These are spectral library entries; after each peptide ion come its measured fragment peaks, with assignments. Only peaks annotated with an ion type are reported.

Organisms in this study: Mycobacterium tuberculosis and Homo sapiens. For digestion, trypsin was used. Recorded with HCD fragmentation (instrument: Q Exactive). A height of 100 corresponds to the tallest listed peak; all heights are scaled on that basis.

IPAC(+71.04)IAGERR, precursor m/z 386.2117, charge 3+
```
102.055|5 immonium E
112.087|19 immonium R-NH3
157.108|4 y1-H2O
158.091|12 y1-NH3
166.113|9 y2++
175.118|85 y1
183.149|9 a2
211.143|8 b2
294.663|5 y5++
313.208|4 y2-H2O
314.191|4 y2-NH3
331.218|22 y2
343.141|25 internal PAC(+71.04)
348.518|24 y9+++
348.850|29 y9+++ M+1
351.203|20 y6++
414.207|3 internal AGER
429.718|3 y7-NH3++
438.228|61 y7++
473.746|88 y8++
474.247|100 y8++ M+1
500.254|15 y4-NH3
513.761|11 y9-NH3++
517.287|7 y4
522.273|52 y9++
571.294|39 y5-NH3
588.317|21 y5
701.400|9 y6
858.418|4 y7-NH3
929.454|9 y8-NH3
```
Probability correct: 90%